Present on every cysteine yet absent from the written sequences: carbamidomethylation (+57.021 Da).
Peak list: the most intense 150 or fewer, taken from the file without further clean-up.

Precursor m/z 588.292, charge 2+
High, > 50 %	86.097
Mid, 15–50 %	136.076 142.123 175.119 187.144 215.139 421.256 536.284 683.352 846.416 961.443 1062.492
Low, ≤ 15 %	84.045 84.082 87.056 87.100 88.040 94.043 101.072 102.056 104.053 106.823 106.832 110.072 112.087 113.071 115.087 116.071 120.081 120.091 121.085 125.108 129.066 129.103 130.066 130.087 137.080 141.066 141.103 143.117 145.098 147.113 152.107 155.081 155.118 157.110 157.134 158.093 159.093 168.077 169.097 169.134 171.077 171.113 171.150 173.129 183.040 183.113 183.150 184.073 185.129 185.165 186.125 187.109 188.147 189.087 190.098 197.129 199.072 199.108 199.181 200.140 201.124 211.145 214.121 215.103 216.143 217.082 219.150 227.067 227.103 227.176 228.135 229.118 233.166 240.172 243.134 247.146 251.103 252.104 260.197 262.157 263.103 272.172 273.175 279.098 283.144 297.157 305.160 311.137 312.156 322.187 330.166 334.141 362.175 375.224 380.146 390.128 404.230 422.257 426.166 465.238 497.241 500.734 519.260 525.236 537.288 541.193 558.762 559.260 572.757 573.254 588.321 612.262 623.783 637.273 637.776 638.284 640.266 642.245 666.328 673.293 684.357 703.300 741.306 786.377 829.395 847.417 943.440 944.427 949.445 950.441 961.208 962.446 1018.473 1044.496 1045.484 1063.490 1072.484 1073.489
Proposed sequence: LTDYFDVFR
Conf.: confident
PTMs: none | Molecular formula: C56H78N12O16 | Calculated mass: 1174.5659 Da | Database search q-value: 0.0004 | From protein: Phosphoethanolamine N-methyltransferase 2 (pmt-2, Q22993) | Protein positions: 119-127 | Species: Caenorhabditis elegans | Measured neutral mass: 1174.569 Da
Peaks accounted for:
imm(L/I): 86.10
imm(L/I) iso1: 87.10
imm(D): 88.04
imm(R-NH3): 112.09
imm(F): 120.08
imm(F) iso1: 121.09
imm(Y): 136.08
imm(Y) iso1: 137.08
y1-H2O: 157.11
y1-NH3: 158.09
y1: 175.12
int(DV-CO): 187.11
a2: 187.14
a2 iso1: 188.15
int(TD-CO): 189.09
b2-H2O: 197.13
int(TD-H2O): 199.07
int(DV): 215.10
b2: 215.14
b2 iso1: 216.14
int(TD): 217.08
int(VF-CO): 219.15
int(VF): 247.15
int(DY-CO): 251.10
int(DY-CO) iso1: 252.10
int(FD): 263.10
int(DY): 279.10
int(YF-CO): 283.14
y2-NH3: 305.16
int(YF): 311.14
b3-H2O: 312.16
y2: 322.19
b3: 330.17
int(FDV): 362.18
int(TDY): 380.15
y3-NH3: 404.23
y3: 421.26
y3 iso1: 422.26
int(DYF): 426.17
y4-NH3: 519.26
int(YFDV): 525.24
y4: 536.28
y4 iso1: 537.29
int(DYFD): 541.19
y5-NH3: 666.33
y5: 683.35
y5 iso1: 684.36
y6-NH3: 829.40
y6: 846.42
y6 iso1: 847.42
y7-H2O: 943.44
y7: 961.44
y7 iso1: 962.45
y8: 1062.49
y8 iso1: 1063.49

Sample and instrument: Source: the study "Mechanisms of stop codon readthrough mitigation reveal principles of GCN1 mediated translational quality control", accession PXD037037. Species in the dataset: Caenorhabditis elegans and Homo sapiens. Proteins were digested with trypsin. Setup: Q Exactive HF, HCD.